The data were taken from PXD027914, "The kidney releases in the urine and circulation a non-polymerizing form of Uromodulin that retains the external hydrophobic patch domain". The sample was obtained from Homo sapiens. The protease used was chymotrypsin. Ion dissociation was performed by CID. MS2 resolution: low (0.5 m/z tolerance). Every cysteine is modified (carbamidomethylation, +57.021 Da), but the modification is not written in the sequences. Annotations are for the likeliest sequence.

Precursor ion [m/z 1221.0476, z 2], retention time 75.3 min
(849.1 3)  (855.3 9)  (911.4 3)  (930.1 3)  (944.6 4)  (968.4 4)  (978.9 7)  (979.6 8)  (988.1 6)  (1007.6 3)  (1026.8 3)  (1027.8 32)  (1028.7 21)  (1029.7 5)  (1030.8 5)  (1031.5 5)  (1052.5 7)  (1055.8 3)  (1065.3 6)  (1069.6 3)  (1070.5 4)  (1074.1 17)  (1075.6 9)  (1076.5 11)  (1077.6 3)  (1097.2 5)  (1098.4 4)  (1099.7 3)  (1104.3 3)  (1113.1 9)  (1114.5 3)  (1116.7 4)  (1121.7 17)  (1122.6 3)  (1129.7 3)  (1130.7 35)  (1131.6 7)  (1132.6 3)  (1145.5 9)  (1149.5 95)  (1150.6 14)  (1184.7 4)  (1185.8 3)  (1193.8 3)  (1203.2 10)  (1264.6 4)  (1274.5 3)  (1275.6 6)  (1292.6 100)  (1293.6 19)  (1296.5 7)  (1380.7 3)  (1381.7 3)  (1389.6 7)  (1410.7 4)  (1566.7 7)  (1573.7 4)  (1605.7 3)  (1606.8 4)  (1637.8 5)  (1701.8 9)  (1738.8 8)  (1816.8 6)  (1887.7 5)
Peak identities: b10 = 1031.5 | y10 = 1052.5 | y20^2 = 1069.6 | b21^2 = 1074.1 | y21^2 = 1113.1 | b22-18^2 = 1121.7 | b22^2 = 1130.7 | b11 = 1145.5 | y11 = 1149.5 | y11+i = 1150.6 | a12 = 1264.6 | b12-17 = 1275.6 | b12 = 1292.6 | b12+i = 1293.6 | y12 = 1296.5 | b13 = 1389.6 | y13 = 1410.7 | y14 = 1566.7 | b15 = 1573.7 | y15 = 1637.8 | b16 = 1701.8 | y16 = 1738.8 | b17 = 1816.8 | b18 = 1887.7
What it could be:
- SESGQN[+0.9840]VTARNFPPSQDASGDLY (confidence 0.80)
- SESGQ[+0.9840]NVTARNFPPSQDASGDLY (confidence 0.15)
Too few site-determining ions to place the modification firmly.
Measured neutral mass: 2440.081 Da